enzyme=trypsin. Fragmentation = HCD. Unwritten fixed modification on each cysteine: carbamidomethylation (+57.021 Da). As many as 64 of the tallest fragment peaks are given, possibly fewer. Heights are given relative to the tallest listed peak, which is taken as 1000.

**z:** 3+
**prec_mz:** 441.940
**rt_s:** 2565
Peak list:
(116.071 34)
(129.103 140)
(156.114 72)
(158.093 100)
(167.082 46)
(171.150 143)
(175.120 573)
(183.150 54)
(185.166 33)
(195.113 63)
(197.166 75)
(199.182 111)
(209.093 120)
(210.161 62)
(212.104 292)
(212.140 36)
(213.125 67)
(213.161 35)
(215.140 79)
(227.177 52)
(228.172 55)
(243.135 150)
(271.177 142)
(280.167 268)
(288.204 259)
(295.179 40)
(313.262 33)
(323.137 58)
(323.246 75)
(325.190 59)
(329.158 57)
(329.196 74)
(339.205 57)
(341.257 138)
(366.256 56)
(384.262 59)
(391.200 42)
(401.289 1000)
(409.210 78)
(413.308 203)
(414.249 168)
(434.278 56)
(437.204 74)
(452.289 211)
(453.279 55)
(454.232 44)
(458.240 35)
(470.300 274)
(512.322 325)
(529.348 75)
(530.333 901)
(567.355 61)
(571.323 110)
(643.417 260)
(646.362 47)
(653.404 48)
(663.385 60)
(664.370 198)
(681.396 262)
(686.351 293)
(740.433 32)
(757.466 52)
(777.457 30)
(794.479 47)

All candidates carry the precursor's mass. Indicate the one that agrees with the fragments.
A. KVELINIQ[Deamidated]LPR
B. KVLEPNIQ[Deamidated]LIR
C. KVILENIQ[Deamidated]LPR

KVLEPNIQ[Deamidated]LIR, option B. Matched b and y ions stand at 3 for A, 12 for B and 3 for C.

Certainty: 99%
Labelled peaks:
401.289: y3
530.333: y4
175.120: y1
512.322: y4-H2O
212.104: internal-PN
470.300: b4
681.396: b6
643.417: y5
288.204: y2
452.289: b4-H2O
664.370: b6-NH3
243.135: internal-LE
271.177: y2-NH3
341.257: b3
199.182: internal-LI-CO
158.093: y1-NH3
215.140: internal-LE-CO
323.246: b3-H2O
210.161: b2-H2O
567.355: b5
663.385: b6-H2O
325.190: internal-PNI
384.262: y3-NH3
228.172: b2
227.177: internal-LI
757.466: y6
653.404: a6
794.479: b7
454.232: internal-LEPN
213.161: internal-VL
313.262: a3
185.166: internal-VL-CO
740.433: y6-NH3
777.457: b7-NH3